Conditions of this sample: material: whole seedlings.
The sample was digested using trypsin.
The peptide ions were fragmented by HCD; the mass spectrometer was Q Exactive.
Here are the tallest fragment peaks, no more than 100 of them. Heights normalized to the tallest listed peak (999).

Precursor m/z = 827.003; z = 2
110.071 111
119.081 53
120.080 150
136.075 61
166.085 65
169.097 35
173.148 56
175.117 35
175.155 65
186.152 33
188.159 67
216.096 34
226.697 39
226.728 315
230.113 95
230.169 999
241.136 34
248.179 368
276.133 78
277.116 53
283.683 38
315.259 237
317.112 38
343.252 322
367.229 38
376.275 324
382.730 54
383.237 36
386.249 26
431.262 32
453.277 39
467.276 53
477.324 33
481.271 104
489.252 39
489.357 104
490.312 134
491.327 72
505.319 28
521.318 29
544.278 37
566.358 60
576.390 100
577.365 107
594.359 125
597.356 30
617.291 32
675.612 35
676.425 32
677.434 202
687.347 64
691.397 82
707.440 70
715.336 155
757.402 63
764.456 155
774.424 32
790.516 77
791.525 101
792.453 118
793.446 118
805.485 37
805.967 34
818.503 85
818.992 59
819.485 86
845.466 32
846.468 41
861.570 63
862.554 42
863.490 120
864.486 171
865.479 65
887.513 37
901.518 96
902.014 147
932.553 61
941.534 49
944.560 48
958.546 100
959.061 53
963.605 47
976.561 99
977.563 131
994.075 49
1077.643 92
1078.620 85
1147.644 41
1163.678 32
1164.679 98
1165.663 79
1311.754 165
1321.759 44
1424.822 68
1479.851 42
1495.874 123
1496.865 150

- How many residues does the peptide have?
  Residues: 11.

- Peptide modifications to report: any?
  Yes. What should be reported: a TMT 6/10/11-plex tag on the N-terminus and a TMT 6/10/11-plex tag on K11.

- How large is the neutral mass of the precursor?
  1651.991 Da, where the mass equals 2 times (m/z − 1.00728).

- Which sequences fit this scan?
  [+229.1629]-IFSNTAITSLK[+229.1629]
Reliability: near certain, 99%

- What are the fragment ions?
  whole tag	230.169
y1	376.275
b1	343.252
a1	315.259
y4	677.434
a5	764.456
immonium F	120.080
b2	490.312
b6	863.490
b5 isotope	793.446
b5	792.453
b3	577.365
y2	489.357
y3	576.390
b7-H2O	958.546
b7	976.561
b9	1164.679
b8	1077.643
prec-NH3^2 2nd isotope	819.485
prec-NH3^2	818.503
b4	691.397
b9 isotope	1165.663
y5	790.516
y6	861.570
prec-NH3^2 isotope	818.992
b6-NH3	846.468
b9-NH3	1147.644
b5-H2O	774.424
y9	1163.678
b6-H2O	845.466

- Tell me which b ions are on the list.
  b1, b2, b3, b4, b5, b6, b7, b8 and b9.

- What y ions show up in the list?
  y1, y2, y3, y4, y5, y6 and y9.